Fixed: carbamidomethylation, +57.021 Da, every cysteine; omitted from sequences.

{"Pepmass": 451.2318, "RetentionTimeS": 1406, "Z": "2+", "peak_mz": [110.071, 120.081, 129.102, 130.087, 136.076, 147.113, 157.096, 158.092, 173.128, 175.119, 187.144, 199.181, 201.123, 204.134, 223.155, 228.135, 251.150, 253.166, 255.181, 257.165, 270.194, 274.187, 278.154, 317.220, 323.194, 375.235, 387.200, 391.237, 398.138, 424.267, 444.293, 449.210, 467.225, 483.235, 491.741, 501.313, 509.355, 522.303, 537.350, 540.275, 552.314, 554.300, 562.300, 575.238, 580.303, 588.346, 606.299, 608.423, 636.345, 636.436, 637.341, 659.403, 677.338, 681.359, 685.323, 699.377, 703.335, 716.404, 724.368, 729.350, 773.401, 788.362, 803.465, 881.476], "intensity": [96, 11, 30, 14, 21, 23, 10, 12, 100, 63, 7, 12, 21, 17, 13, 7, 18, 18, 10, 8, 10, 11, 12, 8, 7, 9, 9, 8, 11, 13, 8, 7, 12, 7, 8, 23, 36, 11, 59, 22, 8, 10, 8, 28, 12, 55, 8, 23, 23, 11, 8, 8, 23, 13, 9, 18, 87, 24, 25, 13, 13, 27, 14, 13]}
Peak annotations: 147.113 [y1+] | 278.154 [y2+] | 391.237 [y3+] | 554.300 [y4+] | 788.362 [y6+] | 201.123 [b2+] | 129.102 [y1-H2O+] | 130.087 [y1-NH3+] | 637.341 [y5-CH4SO+] | 724.368 [y6-CH4SO+] | 606.299 [b5-H2O+] | 173.128 [a2+] | 136.076 [Imm-Y]
Interpretation: LSM(+15.99)YLMK
How sure: high, 99%
Calculated mass: 900.4449 Da; Intensity explained: 24%; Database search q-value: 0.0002; Measured neutral mass: 900.449 Da; Order not fixed by the main ion series: none
Likely also present: LRPGIVQSGGIVR/3 at m/z 451.28, with 175.119 [y1+] | 270.194 [b2+] | 274.187 [y2+] | 424.267 [b4+] | 444.293 [y4+] | 501.313 [y5+] | 537.350 [b5+] | 588.346 [y6+] | 716.404 [y7+]

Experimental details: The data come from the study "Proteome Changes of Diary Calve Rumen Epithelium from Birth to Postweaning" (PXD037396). Source species: Bos taurus. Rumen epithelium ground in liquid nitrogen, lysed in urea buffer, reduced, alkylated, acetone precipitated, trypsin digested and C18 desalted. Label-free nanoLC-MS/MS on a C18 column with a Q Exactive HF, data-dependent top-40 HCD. Recorded for this sample: strain: Holstein; material: rumen epithelium. The proteins had been digested by trypsin. The mass spectrometer used was Q Exactive HF, with HCD as the fragmentation method.